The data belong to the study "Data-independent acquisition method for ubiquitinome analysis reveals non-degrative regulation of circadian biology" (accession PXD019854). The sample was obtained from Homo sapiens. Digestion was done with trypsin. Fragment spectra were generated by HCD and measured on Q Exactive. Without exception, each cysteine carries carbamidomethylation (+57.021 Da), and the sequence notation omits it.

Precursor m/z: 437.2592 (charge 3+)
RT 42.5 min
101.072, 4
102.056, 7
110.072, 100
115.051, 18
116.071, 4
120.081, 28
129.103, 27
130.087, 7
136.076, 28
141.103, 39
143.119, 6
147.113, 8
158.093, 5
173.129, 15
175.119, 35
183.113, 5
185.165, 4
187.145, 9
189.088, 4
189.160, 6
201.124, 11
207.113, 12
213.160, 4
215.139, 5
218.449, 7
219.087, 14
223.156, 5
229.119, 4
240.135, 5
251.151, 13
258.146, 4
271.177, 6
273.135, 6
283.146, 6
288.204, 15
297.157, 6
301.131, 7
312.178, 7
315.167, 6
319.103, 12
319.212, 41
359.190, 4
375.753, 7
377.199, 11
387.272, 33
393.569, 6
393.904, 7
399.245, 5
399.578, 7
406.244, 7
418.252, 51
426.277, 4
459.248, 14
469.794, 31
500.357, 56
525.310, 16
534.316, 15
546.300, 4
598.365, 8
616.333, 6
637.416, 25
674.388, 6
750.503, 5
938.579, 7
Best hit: K(+114.04)ESTLHLVLR
Match confidence: firm, 99%
Lower-ranked matches: nothing close
Chemical formula: C57H100N18O17
Precursor error: +3.3 ppm
Peptide ends: one end was not made by the enzyme
Peaks accounted for:
| m/z | ion |
|---|---|
| 102.056 | E immonium |
| 110.072 | H immonium |
| 158.093 | y1-NH3 |
| 175.119 | y1 |
| 185.165 | int. LV-CO |
| 187.145 | int. TL-CO |
| 189.088 | int. ST |
| 213.160 | int. LV |
| 215.139 | int. TL |
| 223.156 | int. LH-CO |
| 251.151 | int. LH |
| 271.177 | y2-NH3 |
| 288.204 | y2 |
| 319.212 | y5^2+ |
| 375.753 | y6^2+ |
| 387.272 | y3 |
| 426.277 | y7^2+ |
| 469.794 | y8^2+ |
| 500.357 | y4 |
| 525.310 | y9-H2O^2+ |
| 534.316 | y9^2+ |
| 637.416 | y5 |
| 750.503 | y6 |
| 938.579 | y8 |